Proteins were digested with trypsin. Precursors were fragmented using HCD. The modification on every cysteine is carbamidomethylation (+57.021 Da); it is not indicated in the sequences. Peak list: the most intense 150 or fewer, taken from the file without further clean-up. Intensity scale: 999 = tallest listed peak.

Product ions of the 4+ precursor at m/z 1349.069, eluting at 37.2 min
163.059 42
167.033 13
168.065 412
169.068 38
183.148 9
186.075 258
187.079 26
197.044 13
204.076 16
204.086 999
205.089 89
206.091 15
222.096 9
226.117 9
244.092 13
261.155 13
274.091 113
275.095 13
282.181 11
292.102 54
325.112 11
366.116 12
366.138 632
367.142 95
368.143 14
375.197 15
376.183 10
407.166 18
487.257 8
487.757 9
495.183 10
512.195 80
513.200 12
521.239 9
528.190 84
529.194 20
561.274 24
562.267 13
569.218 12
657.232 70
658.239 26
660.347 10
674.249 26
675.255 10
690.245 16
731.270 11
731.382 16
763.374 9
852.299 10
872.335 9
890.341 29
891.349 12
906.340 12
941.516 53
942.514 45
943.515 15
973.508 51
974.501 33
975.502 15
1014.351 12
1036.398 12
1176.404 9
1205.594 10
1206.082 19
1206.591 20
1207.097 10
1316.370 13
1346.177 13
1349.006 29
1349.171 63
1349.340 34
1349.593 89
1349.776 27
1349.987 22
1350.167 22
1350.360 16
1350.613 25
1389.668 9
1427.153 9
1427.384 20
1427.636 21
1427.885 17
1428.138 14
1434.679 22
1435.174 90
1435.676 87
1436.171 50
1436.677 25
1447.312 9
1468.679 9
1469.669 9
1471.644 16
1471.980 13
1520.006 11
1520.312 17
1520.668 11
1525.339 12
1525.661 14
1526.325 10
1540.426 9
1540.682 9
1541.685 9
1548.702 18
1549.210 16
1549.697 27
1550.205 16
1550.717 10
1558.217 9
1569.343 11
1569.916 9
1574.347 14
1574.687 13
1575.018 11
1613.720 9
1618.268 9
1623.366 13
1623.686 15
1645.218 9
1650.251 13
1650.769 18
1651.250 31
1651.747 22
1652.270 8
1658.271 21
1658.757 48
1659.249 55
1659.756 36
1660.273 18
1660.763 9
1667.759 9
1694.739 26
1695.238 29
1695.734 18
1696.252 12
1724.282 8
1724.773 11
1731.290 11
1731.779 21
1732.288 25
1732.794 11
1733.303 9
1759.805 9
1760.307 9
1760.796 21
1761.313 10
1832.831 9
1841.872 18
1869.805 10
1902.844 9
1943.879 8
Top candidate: MHYDQSQPPYYNVTAM[Oxidation]NVPIAVWNGGK plus an N-glycan near 2296 Da; its composition is open, taking the precursor as the M+1 isotope peak 90%
Measured neutral mass: 5392.247 Da
Peaks accounted for: 168.065 = HexNAc-2H2O, 169.068 = HexNAc-2H2O M+1, 186.075 = HexNAc-H2O, 187.079 = HexNAc-H2O M+1, 204.086 = HexNAc, 205.089 = HexNAc M+1, 206.091 = HexNAc M+2, 226.117 = QP internal, 244.092 = DQ internal, 261.155 = y3, 282.181 = PIA internal, 366.138 = HexHexNAc, 367.142 = HexHexNAc M+1, 368.143 = HexHexNAc M+2, 375.197 = y4, 512.195 = HexHexNAcFuc, 513.200 = HexHexNAcFuc M+1, 521.239 = PPYY internal, 528.190 = Hex2HexNAc, 529.194 = Hex2HexNAc M+1, 561.274 = y5, 660.347 = y6, 731.382 = y7, 890.341 = b7, 891.349 = b7 M+1, 941.516 = y9, 942.514 = y9 M+1, 943.515 = y9 M+2, 1548.702 = Y0²⁺, 1549.210 = Y0²⁺ M+1, 1650.251 = Y1²⁺